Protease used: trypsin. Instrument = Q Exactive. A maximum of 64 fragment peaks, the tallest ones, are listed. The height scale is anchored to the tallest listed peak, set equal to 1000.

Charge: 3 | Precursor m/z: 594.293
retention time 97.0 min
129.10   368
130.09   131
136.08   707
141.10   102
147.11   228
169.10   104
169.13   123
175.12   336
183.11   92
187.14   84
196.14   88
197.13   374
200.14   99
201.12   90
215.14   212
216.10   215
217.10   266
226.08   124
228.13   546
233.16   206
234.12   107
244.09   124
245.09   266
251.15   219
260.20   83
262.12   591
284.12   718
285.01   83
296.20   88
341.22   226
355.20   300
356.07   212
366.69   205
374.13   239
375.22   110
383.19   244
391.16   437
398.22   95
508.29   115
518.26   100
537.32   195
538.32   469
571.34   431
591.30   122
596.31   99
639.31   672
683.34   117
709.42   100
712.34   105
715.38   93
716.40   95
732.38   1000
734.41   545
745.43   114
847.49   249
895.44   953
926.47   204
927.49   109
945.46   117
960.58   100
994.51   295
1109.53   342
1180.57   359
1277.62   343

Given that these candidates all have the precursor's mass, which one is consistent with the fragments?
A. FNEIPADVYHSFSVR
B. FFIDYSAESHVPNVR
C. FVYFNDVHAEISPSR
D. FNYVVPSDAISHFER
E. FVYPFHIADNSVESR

It's A: FNEIPADVYHSFSVR. Matched b and y ions stand at 12 for A, 1 for B, 1 for C, 2 for D and 1 for E.

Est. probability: 99%
Fragment assignments:
136.08	imm. Y
141.10	internal PA-CO
169.10	internal PA
175.12	y1
216.10	internal NE-CO
226.08	internal NE-H2O
234.12	a2
244.09	internal NE
245.09	b2-NH3
262.12	b2
284.12	internal PAD
366.69	y6²⁺
374.13	b3-NH3
383.19	internal PADV
391.16	b3
508.29	y4
639.31	y11²⁺
732.38	y6
895.44	y7
994.51	y8
1109.53	y9
1180.57	y10
1277.62	y11